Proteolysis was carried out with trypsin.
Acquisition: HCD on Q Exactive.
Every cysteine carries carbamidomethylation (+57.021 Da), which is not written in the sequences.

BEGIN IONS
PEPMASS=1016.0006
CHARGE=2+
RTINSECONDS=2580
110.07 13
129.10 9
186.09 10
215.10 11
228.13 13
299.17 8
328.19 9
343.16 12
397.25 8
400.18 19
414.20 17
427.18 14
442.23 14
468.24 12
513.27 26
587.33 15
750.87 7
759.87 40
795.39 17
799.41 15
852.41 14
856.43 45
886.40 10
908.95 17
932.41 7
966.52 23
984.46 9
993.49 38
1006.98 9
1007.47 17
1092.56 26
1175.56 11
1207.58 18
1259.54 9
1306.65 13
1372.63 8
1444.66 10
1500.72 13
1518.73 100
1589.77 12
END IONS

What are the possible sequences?
VDINAPDVDVHGPDW[Trp->Kynurenin]HLK
Estimated confidence: good, 90%

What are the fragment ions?
110.07 is imm H, 129.10 is y1-H2O, 186.09 is int NA, 215.10 is b2, 228.13 is int IN, 299.17 is int INA, 328.19 is b3, 343.16 is int DIN, 397.25 is y3, 414.20 is int DINA, 427.18 is int PDVD, 442.23 is b4, 513.27 is b5, 587.33 is y4, 750.87 is y13-H2O 2+, 759.87 is y13 2+, 795.39 is y14 2+, 799.41 is y6, 852.41 is y15 2+, 856.43 is y7, 886.40 is b16 2+, 908.95 is y16 2+, 993.49 is y8, 1006.98 is precursor-H2O 2+, 1092.56 is y9, 1175.56 is b11, 1207.58 is y10, 1306.65 is y11, 1444.66 is b14, 1500.72 is y13-H2O, 1518.73 is y13, 1589.77 is y14